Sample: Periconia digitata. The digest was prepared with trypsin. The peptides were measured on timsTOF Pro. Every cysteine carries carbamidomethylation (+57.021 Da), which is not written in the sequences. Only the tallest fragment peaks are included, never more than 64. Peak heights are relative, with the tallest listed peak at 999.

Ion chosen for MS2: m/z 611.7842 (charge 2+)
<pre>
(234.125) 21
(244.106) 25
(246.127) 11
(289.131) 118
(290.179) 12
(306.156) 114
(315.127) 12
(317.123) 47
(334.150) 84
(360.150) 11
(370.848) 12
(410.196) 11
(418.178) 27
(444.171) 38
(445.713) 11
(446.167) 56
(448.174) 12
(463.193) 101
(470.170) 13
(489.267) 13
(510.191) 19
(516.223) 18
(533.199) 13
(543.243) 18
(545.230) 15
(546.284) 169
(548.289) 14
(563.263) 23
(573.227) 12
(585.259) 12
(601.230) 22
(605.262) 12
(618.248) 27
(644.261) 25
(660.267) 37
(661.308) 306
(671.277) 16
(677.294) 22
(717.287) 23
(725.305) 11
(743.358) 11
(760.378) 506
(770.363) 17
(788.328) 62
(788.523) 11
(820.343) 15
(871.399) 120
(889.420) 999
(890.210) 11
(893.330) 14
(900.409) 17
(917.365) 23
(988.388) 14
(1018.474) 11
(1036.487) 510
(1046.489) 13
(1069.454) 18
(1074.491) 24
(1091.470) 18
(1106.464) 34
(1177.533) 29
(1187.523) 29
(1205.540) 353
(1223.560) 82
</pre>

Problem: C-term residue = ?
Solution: Lysine [K].

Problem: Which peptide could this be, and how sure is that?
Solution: WFEVDGAEAAK
Match confidence: 99%

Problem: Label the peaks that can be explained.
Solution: 889.420 [y9]; 1036.487 [y10]; 760.378 [y8]; 661.308 [y7]; 546.284 [y6]; 871.399 [y9-H2O]; 306.156 [a2]; 463.193 [b3]; 334.150 [b2]; 677.294 [b5]; 489.267 [y5]; 1018.474 [y10-H2O]; 743.358 [y8-NH3]

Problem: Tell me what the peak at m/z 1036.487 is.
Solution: The peak at m/z 1036.487 comes from y10, that is, the last 10 residues (FEVDGAEAAK), charge 1+.

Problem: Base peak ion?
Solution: It is y9 at m/z 889.420: the last 9 residues (EVDGAEAAK), charge 1+.

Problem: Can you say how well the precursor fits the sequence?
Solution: Calculation gives m/z 611.7906, hence an error of -10.4 ppm.